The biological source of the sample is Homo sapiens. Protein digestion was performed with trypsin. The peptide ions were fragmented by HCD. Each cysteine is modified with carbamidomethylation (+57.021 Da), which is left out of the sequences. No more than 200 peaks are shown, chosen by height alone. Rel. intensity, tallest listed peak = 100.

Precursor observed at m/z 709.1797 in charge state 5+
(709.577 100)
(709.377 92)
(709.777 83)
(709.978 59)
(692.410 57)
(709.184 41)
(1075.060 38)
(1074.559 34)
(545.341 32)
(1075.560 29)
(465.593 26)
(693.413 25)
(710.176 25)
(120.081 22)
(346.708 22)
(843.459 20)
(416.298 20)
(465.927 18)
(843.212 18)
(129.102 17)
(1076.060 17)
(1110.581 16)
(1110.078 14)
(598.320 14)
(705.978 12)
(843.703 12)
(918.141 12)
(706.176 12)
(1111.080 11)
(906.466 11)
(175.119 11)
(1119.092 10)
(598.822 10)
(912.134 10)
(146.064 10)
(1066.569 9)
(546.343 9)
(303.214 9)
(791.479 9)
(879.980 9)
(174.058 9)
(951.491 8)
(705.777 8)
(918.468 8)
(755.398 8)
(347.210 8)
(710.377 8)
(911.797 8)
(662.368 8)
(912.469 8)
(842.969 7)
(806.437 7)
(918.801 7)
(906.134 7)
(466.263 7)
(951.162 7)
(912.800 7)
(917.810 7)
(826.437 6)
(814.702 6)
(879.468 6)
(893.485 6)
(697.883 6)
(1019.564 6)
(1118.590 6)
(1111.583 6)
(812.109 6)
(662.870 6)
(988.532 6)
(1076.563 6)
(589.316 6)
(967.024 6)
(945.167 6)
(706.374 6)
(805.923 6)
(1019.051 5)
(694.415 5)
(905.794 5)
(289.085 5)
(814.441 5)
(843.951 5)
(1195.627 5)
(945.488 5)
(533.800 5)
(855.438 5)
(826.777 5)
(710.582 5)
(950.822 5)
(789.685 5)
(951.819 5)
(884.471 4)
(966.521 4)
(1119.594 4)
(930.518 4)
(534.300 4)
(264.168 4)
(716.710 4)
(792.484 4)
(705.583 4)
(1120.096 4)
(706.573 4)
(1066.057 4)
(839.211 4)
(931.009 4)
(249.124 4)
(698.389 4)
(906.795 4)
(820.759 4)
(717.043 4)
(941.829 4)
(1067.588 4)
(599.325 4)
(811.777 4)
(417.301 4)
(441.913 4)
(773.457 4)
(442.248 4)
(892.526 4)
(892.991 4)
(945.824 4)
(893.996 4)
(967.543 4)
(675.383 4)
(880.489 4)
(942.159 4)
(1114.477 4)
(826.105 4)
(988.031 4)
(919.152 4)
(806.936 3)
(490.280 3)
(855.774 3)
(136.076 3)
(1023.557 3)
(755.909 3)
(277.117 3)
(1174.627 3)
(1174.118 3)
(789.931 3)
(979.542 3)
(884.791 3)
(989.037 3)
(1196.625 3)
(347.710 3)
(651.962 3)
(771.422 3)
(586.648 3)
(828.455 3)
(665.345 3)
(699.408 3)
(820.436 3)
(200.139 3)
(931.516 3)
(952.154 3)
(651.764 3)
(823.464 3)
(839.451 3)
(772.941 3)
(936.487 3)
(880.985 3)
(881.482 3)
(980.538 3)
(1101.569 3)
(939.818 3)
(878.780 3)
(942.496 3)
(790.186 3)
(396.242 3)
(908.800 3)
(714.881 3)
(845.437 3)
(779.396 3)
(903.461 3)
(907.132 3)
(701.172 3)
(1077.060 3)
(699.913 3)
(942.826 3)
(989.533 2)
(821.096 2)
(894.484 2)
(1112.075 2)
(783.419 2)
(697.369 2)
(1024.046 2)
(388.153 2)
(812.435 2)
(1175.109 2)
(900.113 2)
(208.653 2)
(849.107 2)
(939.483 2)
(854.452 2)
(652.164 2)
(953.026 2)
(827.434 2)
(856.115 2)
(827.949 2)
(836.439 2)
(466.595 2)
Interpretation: [+42.0106]-MDVFLMIRRHKTTIFTDAKESSTVFELKR, probability 99%
PTMs: acetylation on the N-terminus
Elemental formula: C158H257N43O45S2
Share of listed intensity explained: 49%
Bonds covered: 19 of 28
Annotation: 120.081 [imm(F)], 146.064 [a1], 174.058 [b1], 175.119 [y1], 200.139 [y3-NH3²⁺], 208.653 [y3²⁺], 249.124 [int FT], 264.168 [y4-H2O²⁺], 277.117 [int FE], 289.085 [b2], 303.214 [y2], 346.708 [y5²⁺], 347.210 [y5²⁺ 13C], 347.710 [y5²⁺ 13C2], 388.153 [b3], 396.242 [y6²⁺], 416.298 [y3], 417.301 [y3 13C], 441.913 [y11³⁺], 442.248 [y11³⁺ 13C], 465.593 [y12³⁺], 465.927 [y12³⁺ 13C], 466.263 [y12³⁺ 13C2], 466.595 [y12³⁺ 13C3], 490.280 [y8²⁺], 533.800 [y9²⁺], 534.300 [y9²⁺ 13C], 545.341 [y4], 546.343 [y4 13C], 589.316 [y10-H2O²⁺], 598.320 [y10²⁺], 598.822 [y10²⁺ 13C], 599.325 [y10²⁺ 13C2], 662.368 [y11²⁺], 662.870 [y11²⁺ 13C], 675.383 [y5-NH3], 692.410 [y5], 693.413 [y5 13C], 694.415 [y5 13C2], 697.883 [y12²⁺], 698.389 [y12²⁺ 13C], 705.583 [parent-H2O⁵⁺], 705.777 [parent-NH3⁵⁺], 705.978 [parent-NH3⁵⁺ 13C], 706.176 [parent-NH3⁵⁺ 13C2], 706.374 [parent-NH3⁵⁺ 13C3], 709.184 [parent⁵⁺], 716.710 [b17³⁺], 717.043 [b17³⁺ 13C], 755.398 [y13²⁺], 791.479 [y6], 792.484 [y6 13C], 805.923 [y14²⁺], 826.105 [b20³⁺], 826.437 [b20³⁺ 13C], 826.777 [b20³⁺ 13C2], 836.439 [b13²⁺], 884.471 [b14-NH3²⁺], 892.526 [y7], 892.991 [b14²⁺], 893.485 [b14²⁺ 13C], 917.810 [b23³⁺], 918.141 [b23³⁺ 13C], 918.468 [b23³⁺ 13C2], 918.801 [b23³⁺ 13C3], 950.822 [b24³⁺], 951.162 [b24³⁺ 13C], 951.491 [b24³⁺ 13C2], 951.819 [b24³⁺ 13C3], 966.521 [b15²⁺], 967.024 [b15²⁺ 13C], 1074.559 [b17²⁺], 1075.060 [b17²⁺ 13C], 1075.560 [b17²⁺ 13C2], 1076.060 [b17²⁺ 13C3], 1101.569 [b18-NH3²⁺], 1110.078 [b18²⁺], 1110.581 [b18²⁺ 13C], 1111.080 [b18²⁺ 13C2], 1111.583 [b18²⁺ 13C3], 1174.118 [b19²⁺], 1174.627 [b19²⁺ 13C], 1195.627 [y10], 1196.625 [y10 13C]